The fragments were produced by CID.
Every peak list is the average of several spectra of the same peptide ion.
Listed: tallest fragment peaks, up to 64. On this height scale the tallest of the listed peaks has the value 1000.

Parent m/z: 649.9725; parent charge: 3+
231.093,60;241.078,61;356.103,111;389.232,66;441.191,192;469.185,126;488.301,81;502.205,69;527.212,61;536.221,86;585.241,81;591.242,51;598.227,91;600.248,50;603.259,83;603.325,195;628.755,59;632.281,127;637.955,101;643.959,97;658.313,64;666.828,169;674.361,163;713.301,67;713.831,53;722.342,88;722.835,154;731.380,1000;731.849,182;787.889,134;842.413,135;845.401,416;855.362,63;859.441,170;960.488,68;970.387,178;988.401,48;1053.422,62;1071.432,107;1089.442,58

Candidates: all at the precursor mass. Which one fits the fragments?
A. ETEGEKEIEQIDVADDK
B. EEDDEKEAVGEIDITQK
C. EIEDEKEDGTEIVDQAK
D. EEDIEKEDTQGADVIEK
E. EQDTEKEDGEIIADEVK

Answer: D (EEDIEKEDTQGADVIEK). Match counts for b and y ions: 2 for A, 2 for B, 4 for C, 12 for D and 1 for E.

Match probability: 99%
Interpreted peaks: a2 231.093, b2-H2O 241.078, b3-H2O 356.103, y3 389.232, b4-H2O 469.185, y4 488.301, int. EKED 502.205, b9-H2O²⁺ 536.221, b5-H2O 598.227, b10-H2O²⁺ 600.248, y5 603.325, b11-H2O²⁺ 628.755, precursor-H2O³⁺ 643.959, y12-NH3²⁺ 658.313, y12²⁺ 666.828, y6 674.361, y13-H2O²⁺ 722.342, y13-NH3²⁺ 722.835, y7 731.380, y14²⁺ 787.889, y8-NH3 842.413, y15²⁺ 845.401, b7-H2O 855.362, y8 859.441, y9 960.488, b8-H2O 970.387, b8 988.401, b9-H2O 1071.432, b9 1089.442